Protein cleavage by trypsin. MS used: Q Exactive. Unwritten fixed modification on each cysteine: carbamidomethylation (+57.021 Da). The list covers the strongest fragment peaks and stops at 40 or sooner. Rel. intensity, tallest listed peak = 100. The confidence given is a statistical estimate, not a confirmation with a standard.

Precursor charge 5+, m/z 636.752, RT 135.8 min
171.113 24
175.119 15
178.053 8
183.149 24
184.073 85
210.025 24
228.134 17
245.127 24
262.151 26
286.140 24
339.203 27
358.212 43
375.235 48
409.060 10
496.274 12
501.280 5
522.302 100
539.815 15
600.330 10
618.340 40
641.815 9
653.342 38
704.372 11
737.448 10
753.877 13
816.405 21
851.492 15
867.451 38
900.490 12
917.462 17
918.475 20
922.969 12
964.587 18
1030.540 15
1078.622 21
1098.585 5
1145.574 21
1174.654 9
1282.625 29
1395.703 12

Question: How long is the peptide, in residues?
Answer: Number of residues: 28.

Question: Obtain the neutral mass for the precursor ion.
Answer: Taking the proton mass 1.00728 off the m/z and then multiplying by 5 gives 3178.724 Da.

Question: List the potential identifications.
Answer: {"IGDPIKINLNLGPTPIQIHDLTYMFLSR": "99%"}

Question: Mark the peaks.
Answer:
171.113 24 b2
175.119 15 y1
178.053 8 unassigned
183.149 24 unassigned
184.073 85 unassigned
210.025 24 unassigned
228.134 17 int IN
245.127 24 y2-17
262.151 26 y2
286.140 24 b3
339.203 27 int PIQ
358.212 43 y3-17
375.235 48 y3
409.060 10 unassigned
496.274 12 b5
501.280 5 unassigned
522.302 100 y4
539.815 15 b10^2+
600.330 10 unassigned
618.340 40 unassigned
641.815 9 y10^2+
653.342 38 y5
704.372 11 int PIQIHD
737.448 10 b7
753.877 13 y12-17^2+
816.405 21 y6
851.492 15 b8
867.451 38 y14^2+
900.490 12 unassigned
917.462 17 y7
918.475 20 unassigned
922.969 12 unassigned
964.587 18 b9
1030.540 15 y8
1078.622 21 b10
1098.585 5 unassigned
1145.574 21 y9
1174.654 9 unassigned
1282.625 29 y10
1395.703 12 y11

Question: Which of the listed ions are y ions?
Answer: y1, y2, y3, y4, y5, y6, y7, y8, y9, y10, y11 and y14.

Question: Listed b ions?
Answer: b2, b3, b5, b7, b8, b9 and b10.

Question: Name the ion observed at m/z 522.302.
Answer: Identity of m/z 522.302: y4 - the last 4 residues (FLSR), charge 1+.